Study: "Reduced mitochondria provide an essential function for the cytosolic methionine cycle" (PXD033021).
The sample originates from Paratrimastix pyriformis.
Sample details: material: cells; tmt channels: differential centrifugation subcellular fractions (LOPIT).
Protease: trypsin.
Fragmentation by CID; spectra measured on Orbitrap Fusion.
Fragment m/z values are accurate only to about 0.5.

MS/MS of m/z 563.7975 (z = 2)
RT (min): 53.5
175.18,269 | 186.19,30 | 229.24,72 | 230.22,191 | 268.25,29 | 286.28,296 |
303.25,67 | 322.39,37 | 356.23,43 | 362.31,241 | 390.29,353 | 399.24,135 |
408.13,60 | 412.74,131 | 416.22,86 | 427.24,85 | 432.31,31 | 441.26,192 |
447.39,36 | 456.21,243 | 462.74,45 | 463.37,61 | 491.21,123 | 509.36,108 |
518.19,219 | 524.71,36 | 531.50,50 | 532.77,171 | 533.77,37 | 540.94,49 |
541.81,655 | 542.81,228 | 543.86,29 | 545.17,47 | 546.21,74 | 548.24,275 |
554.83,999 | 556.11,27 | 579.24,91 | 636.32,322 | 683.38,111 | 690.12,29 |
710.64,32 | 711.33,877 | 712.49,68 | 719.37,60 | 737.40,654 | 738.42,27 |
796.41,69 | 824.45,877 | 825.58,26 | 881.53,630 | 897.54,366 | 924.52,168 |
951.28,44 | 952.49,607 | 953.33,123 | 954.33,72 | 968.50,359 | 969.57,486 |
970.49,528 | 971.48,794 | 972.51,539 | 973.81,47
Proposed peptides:
- (tmt)-C(cam)TGYLGAR - 99%
Mass error: +0.1 ppm
Source protein: F/Y-rich N-terminus family protein (PAPYR_6236, A0ABQ8UIT3)
Location: 370-377
Taxon: Paratrimastix pyriformis
Observed mass: 1125.580 Da
Order not fixed by the main ion series: none
Peak identities: y1 175.18, y2-NH3 229.24, y3 303.25, a1 362.31, b1 390.29, y4-NH3 399.24, y4 416.22, a2 463.37, b2 491.21, b3 548.24, precursor-H2O++ 554.83, y5 579.24, y6 636.32, a4 683.38, b4 711.33, b4 M+1 712.49, y7-H2O 719.37, y7 737.40, y7 M+1 738.42, a5 796.41, b5 824.45, b5 M+1 825.58, b6 881.53, a7 924.52, b7 952.49, b7 M+1 953.33